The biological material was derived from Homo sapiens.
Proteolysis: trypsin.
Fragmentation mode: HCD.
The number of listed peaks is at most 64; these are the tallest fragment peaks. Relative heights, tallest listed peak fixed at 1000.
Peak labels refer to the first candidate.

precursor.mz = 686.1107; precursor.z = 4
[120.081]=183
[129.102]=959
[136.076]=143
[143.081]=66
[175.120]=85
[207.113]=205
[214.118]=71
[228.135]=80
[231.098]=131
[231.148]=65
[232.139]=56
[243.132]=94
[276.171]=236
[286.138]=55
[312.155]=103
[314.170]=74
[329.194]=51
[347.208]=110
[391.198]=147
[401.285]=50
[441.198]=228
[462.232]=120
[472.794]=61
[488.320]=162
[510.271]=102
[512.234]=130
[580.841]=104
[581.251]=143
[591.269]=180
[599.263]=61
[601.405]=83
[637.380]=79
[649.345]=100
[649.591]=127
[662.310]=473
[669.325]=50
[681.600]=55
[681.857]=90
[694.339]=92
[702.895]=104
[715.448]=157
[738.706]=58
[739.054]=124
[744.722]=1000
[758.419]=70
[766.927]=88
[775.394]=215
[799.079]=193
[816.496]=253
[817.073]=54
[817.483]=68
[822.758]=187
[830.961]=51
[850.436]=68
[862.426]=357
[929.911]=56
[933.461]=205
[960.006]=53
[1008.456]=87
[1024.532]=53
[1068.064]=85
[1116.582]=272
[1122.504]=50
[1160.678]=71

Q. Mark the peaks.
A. 175.120 (y1 +R), 401.285 (y3 +LL), 488.320 (y4 +S), 601.405 (y5 +L), 715.448 (y6 +N), 816.496 (y7 +T), 472.794 (y8^2+ +K), 1160.678 (y10 +SE), 580.841 (y10^2+), 637.380 (y11^2+ +L), 702.895 (y12^2+ +M), 766.927 (y13^2+ +Q), 830.961 (y14^2+ +K), 960.006 (y16^2+ +EE), 1024.532 (y17^2+ +E), 1068.064 (y18^2+ +S), 1116.582 (y19^2+ +P), 744.722 (y19^3+), 799.079 (y20^3+ +Y), 822.758 (y21^3+ +A), 649.345 (y22^4+ +K), 276.171 (b2 +FK), 347.208 (b3 +A), 510.271 (b4 +Y), 669.325 (b11^2+), 758.419 (y13-NH3^2+), 329.194 (b3-H2O), 681.600 (p-H2O^4+), 681.857 (p-NH3^4+), 228.135 (NL internal), 120.081 (immonium F), 136.076 (immonium Y), 649.591 (y22^4+ isotope)

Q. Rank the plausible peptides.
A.
  FKAYPSEEEKQMLSEKTNLSLLR [99%]